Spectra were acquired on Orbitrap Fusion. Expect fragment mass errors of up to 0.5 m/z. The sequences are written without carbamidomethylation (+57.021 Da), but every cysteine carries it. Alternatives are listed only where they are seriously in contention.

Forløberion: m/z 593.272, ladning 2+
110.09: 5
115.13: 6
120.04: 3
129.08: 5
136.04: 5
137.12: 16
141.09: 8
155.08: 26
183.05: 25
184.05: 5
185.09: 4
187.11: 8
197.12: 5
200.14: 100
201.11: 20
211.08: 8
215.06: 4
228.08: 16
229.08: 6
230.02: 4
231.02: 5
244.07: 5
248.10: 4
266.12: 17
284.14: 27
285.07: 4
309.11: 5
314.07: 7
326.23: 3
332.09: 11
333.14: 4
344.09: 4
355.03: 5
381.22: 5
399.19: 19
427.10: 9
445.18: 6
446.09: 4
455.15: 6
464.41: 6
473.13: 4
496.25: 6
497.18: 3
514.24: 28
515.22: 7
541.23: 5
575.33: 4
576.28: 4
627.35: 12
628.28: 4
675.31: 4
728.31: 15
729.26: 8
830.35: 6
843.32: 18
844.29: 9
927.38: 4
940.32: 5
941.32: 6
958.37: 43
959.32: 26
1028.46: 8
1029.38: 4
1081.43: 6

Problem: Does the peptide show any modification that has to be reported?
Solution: Yes; a heavy SILAC label on K10.

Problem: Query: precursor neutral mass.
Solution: 1184.529 Da, which is the difference m/z − 1.00728 multiplied by 2.

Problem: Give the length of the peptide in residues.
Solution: Number of residues: 10.

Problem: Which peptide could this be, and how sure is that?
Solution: NLDDTIDDEK(+8.01)
Probability correct: 99%

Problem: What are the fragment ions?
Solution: 137.12 (y1-H2O); 155.08 (y1); 200.14 (a2); 211.08 (b2-NH3); 228.08 (b2); 266.12 (y2-H2O); 284.14 (y2); 314.07 (y5++); 326.23 (b3-NH3); 381.22 (y3-H2O); 399.19 (y3); 496.25 (y4-H2O); 514.24 (y4); 515.22 (y4 iso1); 541.23 (b5-H2O); 627.35 (y5); 628.28 (y5 iso1); 728.31 (y6); 729.26 (y6 iso1); 843.32 (y7); 844.29 (y7 iso1); 940.32 (y8-H2O); 941.32 (y8-NH3); 958.37 (y8); 959.32 (y8 iso1)

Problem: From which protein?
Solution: Polyadenylate-binding protein 4-like (PABPC4L, P0CB38), residues 299 to 308 (other genes whose proteins hold it: 1).

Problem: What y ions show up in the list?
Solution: y1, y2, y3, y4, y5, y6, y7 and y8.

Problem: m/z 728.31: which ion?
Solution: The peak at m/z 728.31 is the ion y6, which here means the last 6 residues (TIDDEK), charge 1+.